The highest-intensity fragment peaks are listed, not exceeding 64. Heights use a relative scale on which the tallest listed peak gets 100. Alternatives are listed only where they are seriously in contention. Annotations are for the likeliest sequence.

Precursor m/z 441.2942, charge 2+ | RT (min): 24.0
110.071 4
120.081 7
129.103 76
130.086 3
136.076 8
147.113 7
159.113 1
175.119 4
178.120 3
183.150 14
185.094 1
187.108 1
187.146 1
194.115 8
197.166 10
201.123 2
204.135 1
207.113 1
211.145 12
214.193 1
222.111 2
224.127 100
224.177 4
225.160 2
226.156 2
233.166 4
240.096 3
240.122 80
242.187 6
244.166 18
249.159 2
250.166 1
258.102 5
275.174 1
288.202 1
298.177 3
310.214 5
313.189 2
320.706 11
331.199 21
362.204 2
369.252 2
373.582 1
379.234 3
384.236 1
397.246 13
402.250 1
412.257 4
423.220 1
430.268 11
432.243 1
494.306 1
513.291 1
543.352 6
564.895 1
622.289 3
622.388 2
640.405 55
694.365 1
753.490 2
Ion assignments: 147.113 = y1 +K, 244.166 = y2 +P, 331.199 = y3 +S, 430.268 = y4 +V, 543.352 = y5 +I, 640.405 = y6 +P, 320.706 = y6^2, 753.490 = y7 +I, 242.187 = b2 +KI, 129.103 = y1-H2O, 130.086 = y1-NH3, 226.156 = y2-H2O, 313.189 = y3-H2O, 412.257 = y4-H2O, 224.177 = b2-H2O, 225.160 = b2-NH3, 214.193 = a2, 310.214 = internal PIV, 397.246 = internal PIVS
First choice: KIPIVSPK (prob. 99%)
Chemical formula: C42H76N10O10; Monoisotopic mass: 880.5746 Da; Precursor error: -0.8 ppm; Cleavages seen: 7 of 7; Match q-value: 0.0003; From protein: Eukaryotic translation initiation factor 4G1, isoform B (eIF4G1, A8DZ29); Position in protein: 594-601; Protein's organism: Drosophila melanogaster; Order not shown by the fragments: none

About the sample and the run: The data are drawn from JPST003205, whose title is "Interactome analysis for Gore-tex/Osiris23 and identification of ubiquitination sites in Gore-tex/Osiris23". The analysed material came from Drosophila melanogaster. The sample: strain: Schneider 2 (S2) cells; material: cultured cells; medium: Sf-900II serum-free medium. Protein cleavage by trypsin.